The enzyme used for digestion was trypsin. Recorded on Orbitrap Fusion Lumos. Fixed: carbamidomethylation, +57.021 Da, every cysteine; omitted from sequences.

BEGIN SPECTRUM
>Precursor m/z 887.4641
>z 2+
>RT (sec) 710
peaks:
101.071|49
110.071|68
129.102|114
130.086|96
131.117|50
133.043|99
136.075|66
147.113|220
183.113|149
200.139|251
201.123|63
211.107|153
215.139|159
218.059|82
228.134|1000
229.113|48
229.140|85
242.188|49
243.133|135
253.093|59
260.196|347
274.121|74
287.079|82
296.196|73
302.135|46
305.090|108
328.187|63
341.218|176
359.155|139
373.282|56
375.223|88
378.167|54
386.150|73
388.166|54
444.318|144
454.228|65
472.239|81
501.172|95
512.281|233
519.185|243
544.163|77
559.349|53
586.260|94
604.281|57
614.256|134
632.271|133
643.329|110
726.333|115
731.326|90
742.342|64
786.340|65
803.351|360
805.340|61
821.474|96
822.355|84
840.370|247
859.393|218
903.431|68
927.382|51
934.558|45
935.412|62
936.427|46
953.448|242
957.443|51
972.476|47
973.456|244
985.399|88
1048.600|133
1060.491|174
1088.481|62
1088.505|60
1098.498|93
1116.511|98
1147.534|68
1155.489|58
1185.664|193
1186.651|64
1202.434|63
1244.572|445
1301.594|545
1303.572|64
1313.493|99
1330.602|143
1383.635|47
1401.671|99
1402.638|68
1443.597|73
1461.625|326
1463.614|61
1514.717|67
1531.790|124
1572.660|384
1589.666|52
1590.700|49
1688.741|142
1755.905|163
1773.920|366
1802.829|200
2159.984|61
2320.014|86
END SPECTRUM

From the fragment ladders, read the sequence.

Given a precursor m/z of 887.4641 and a charge of 2+, the neutral mass equals 1772.914 Da.

The y series goes from the C-terminus, and its starting value is water plus a proton (19.018):
y1 147.113: +128.095 = K
y2 260.196: +113.083 = L/I
y3 373.282: +113.086 = L/I
y4 444.318: +71.036 = A
y5 559.349: +115.031 = D
y7 821.474: +262.125 = a gap that fits V + Y (order open)
y8 934.558: +113.084 = L/I
y9 1048.600: +114.042 = N
y10 1185.664: +137.064 = H
y? 1531.790: +346.126 = a gap that fits C(+57.02) + W (order open)
Delta mass, final y ion to intact peptide (MH+): 242.13 = a gap that fits E + L/I, or K + N (order open)

Starting from a proton (1.007), the b series reads from the N-terminus:
b2 243.133: +242.126 = a gap that fits E + L/I, or K + N (order open)
b? 840.370: +597.237 = a stretch of undetermined residues
b? 953.448: +113.078 = L/I
b? 1116.511: +163.063 = Y
b? 1330.602: +214.091 = a gap that fits D + V (order open)
b? 1514.717: +184.115 = a gap that fits A + L/I (order open)
End of the b ladder to MH+ - H2O: 241.19 = a gap that fits K + L/I (order open)

The complement of y 559.349 lies 99.07 from b 1116.511: V

From these steps alone: [242.126][346.126]HNLYVDALLK. Leu and Ile weigh the same, so both are written L.

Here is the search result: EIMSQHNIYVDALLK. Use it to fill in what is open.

242.126 Da is EI, whose residues add up to 242.127.
346.126 Da is MSQ, whose residues add up to 346.131.
Whole peptide: calculated 1772.913 Da, measured 1772.914.

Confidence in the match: confident
Peaks accounted for:
- imm Q, 101.07
- imm H, 110.07
- y1-H2O, 129.10
- y1-NH3, 130.09
- imm Y, 136.08
- y1, 147.11
- a2, 215.14
- y2-H2O, 242.19
- b2, 243.13
- y2, 260.20
- y3, 373.28
- internal YVD, 378.17
- y4, 444.32
- y5, 559.35
- y7, 821.47
- b7-H2O, 822.36
- b7, 840.37
- y8, 934.56
- b8-NH3, 936.43
- b8, 953.45
- y9, 1048.60
- b9-H2O, 1098.50
- b9, 1116.51
- y10, 1185.66
- b11, 1330.60
- b12-H2O, 1383.64
- b13, 1514.72
- y13, 1531.79
- prec, 1773.92
Apparently also in the isolation window: INICGSVDIVQCGPSSAVCMHDLK (3+), giving b2 228.13, b3 341.22, y3 375.22, y4 512.28, y6 803.35, b8 859.39, b9 972.48, y8 973.46, y9 1060.49, y11 1244.57, y12 1301.59, y13 1461.63, y15 1688.74, y20 2159.98, y21 2320.01